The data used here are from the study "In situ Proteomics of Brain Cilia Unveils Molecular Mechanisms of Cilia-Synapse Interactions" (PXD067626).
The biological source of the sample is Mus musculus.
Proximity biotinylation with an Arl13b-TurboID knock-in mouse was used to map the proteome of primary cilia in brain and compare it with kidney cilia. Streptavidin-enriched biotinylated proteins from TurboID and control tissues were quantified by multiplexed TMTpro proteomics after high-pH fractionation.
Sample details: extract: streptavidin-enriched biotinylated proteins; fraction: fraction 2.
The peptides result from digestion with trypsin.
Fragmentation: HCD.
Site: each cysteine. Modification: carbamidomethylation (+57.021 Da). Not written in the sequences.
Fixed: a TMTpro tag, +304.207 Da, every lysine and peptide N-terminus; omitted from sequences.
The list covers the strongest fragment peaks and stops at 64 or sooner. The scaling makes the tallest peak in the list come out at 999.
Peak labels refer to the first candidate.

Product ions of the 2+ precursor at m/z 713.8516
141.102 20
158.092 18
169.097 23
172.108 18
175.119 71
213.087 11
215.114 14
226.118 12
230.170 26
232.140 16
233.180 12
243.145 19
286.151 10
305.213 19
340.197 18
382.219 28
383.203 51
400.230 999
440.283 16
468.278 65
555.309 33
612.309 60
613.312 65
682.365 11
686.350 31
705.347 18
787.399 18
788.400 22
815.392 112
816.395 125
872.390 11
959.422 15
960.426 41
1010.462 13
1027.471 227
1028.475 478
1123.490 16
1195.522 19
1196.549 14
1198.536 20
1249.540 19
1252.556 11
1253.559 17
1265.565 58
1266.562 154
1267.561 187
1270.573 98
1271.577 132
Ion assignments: y4 (400.230), b6 (1027.471), b4 (815.392), y1 (175.119), b1 (468.278), y6 (612.309), y4-NH3 (383.203), b2 (555.309), b3 (686.350), y4-H2O (382.219), int(PA) (169.097), int(PA-CO) (141.102), tag ion (305.213), y1-NH3 (158.092), a4 (787.399), y2 (232.140), a1 (440.283), y9 (959.422), y2-NH3 (215.114), int(PAG) (226.118), int(PD) (213.087), y8 (872.390), y3-NH3 (286.151)
Peptide call: YSMEPDPAGR, 99%
PTMs: only the fixed ones | Chemical formula: C55[13C]7H96N14[15N]2O20S | Calculated mass: 1425.6883 Da | Cleavages seen: 7 of 9 | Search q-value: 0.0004 | Source protein: Gamma-aminobutyric acid type B receptor subunit 2 (Gabbr2, Q80T41) | Taxon: Mus musculus | Residues the ladder does not order: P5-D6, P7-A8